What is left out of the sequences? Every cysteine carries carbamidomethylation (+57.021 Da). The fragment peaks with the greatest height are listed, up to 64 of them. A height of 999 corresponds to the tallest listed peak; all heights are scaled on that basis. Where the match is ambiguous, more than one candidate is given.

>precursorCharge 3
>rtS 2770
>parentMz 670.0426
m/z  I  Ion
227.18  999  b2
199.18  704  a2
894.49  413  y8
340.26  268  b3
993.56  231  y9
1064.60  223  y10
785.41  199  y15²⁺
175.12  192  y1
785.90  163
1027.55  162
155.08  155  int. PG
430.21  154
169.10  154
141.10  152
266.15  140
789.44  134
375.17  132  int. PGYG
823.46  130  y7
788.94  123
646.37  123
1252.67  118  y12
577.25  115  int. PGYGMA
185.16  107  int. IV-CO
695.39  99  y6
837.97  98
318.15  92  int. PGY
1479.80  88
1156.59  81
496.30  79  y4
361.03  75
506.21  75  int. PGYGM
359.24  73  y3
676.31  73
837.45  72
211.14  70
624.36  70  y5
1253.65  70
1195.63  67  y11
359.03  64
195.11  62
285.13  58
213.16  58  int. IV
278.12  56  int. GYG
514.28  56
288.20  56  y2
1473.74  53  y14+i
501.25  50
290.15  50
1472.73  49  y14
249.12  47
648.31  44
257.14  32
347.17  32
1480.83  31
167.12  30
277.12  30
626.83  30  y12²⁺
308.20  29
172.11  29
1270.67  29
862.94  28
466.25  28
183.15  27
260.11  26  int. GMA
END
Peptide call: IIIVPGYGMAVAQAQHALR
Probability: 0.99
Formula: C91H150N26O23S
Precursor mass error: -1.4 ppm
Bond coverage: 16 of 18
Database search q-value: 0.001
Order not shown by the fragments: G6-Y7

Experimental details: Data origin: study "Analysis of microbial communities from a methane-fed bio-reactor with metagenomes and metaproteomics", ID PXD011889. Microbial communities from a methane-fed bioreactor using selenate as the electron acceptor were studied to link community members to methane oxidation and selenate reduction. Metagenomes from biological replicates served as the protein database for metaproteomic detection of expressed proteins. Experimental condition: organism: bioreactor microbial community (Methylocystis, Pseudoxanthomonas, Meiothermus); treatment: methane with selenate as electron acceptor. The digestion used trypsin. The instrument in this experiment was Q Exactive Plus; ions were fragmented by HCD.